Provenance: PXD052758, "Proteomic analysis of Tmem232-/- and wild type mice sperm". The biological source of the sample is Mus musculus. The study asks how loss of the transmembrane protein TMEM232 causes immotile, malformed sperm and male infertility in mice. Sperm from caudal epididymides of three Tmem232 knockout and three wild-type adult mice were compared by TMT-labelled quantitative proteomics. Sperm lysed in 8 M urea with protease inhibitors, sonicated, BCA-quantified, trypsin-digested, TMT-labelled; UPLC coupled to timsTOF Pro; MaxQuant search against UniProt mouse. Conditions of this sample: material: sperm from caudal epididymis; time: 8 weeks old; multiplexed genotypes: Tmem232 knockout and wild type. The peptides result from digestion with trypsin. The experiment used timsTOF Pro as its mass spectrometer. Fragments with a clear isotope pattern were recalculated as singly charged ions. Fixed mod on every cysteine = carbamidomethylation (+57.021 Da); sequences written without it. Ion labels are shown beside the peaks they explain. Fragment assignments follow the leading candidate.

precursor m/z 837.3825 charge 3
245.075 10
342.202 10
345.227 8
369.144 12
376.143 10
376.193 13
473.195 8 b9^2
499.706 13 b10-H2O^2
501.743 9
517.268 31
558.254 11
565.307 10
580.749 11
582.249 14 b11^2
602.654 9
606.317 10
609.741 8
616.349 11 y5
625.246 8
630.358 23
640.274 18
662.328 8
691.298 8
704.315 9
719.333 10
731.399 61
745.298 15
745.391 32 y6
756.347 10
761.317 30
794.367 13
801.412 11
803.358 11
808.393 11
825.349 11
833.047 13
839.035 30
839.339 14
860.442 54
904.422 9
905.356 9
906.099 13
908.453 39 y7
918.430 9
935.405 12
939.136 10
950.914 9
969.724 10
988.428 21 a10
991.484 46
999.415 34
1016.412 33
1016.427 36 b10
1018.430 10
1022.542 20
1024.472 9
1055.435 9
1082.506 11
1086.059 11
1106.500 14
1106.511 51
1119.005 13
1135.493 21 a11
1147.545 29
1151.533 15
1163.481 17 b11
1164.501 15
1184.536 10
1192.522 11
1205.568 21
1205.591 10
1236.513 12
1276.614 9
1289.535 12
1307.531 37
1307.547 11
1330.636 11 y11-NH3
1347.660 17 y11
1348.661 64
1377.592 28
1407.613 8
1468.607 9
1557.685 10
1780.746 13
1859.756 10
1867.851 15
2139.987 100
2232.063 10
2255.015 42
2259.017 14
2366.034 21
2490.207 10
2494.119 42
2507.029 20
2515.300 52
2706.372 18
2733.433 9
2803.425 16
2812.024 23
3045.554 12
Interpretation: CGDASRPNSAFPDNLYECLPVK (confidence 90%)
Modifications: only the fixed ones
Molecular formula: C107H164N30O36S2
Precursor mass error: -4.3 ppm
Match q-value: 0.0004
Measured neutral mass: 2509.126 Da